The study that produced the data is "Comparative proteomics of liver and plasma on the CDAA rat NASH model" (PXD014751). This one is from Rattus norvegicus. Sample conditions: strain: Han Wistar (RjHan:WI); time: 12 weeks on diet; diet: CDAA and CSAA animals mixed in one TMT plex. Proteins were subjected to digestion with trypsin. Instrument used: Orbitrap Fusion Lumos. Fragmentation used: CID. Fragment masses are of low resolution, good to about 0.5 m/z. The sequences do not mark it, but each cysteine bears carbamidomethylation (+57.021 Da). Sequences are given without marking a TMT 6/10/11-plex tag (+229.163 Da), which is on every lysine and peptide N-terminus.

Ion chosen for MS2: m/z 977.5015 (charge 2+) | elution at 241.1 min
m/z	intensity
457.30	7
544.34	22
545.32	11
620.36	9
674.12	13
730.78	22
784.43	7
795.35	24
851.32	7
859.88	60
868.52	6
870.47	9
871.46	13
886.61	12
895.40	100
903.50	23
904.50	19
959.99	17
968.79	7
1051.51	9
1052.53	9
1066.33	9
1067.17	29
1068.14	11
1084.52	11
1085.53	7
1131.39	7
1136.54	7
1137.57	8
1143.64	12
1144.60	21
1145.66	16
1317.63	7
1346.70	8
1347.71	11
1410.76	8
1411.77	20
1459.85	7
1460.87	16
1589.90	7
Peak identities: 1051.51 y9, 1410.76 y12 +PYV, 457.30 b2 +NL, 544.34 b3 +S, 903.50 b6 +PYV, 1346.70 b10, 1459.85 b11 +L, 886.61 b6-17, 968.79 prec-18^2, 545.32 b3 13C
Possible sequences: {"NLSPYVSNELLEEAF": "strong"}
Share of listed intensity explained: 18% | Cleavages seen: 5 of 14 | Protein: Splicing factor proline and glutamine rich (Sfpq, A0ABZ3NND6) | Protein positions: 390-404 | Organism: Rattus norvegicus | Precursor neutral mass: 1952.988 Da